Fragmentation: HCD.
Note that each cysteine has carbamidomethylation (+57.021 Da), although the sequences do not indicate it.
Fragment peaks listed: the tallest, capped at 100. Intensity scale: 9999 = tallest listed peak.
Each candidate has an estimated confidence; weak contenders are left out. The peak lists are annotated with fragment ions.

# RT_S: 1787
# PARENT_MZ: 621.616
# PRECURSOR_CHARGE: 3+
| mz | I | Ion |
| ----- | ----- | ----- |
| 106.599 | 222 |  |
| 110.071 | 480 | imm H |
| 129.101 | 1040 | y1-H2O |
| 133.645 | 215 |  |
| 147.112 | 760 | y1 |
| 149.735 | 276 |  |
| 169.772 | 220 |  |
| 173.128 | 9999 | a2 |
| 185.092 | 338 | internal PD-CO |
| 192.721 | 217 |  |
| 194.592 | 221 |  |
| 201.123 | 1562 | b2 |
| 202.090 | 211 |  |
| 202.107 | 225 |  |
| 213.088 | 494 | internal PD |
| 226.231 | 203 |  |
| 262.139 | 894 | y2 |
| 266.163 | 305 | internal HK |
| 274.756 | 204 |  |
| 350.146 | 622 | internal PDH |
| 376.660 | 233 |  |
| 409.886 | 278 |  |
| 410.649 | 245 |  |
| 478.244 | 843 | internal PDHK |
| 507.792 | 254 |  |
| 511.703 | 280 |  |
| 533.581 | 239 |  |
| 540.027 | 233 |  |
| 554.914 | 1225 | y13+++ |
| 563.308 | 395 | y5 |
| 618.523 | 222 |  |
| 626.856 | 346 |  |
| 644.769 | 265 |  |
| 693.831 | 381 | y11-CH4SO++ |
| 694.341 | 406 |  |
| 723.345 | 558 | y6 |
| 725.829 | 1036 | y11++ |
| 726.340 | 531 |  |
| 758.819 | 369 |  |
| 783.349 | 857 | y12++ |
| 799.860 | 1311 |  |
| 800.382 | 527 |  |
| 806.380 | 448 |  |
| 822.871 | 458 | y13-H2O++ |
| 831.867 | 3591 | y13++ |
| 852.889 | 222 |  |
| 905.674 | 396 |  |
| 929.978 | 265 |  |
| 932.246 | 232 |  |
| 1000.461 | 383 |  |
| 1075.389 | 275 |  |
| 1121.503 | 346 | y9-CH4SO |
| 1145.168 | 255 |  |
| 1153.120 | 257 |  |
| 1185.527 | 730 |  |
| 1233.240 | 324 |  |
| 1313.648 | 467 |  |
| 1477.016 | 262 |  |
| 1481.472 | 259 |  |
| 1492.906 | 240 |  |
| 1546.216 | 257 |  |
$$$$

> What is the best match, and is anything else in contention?
1) SLPDHKWEM(+15.99)CTSIDK (0.99)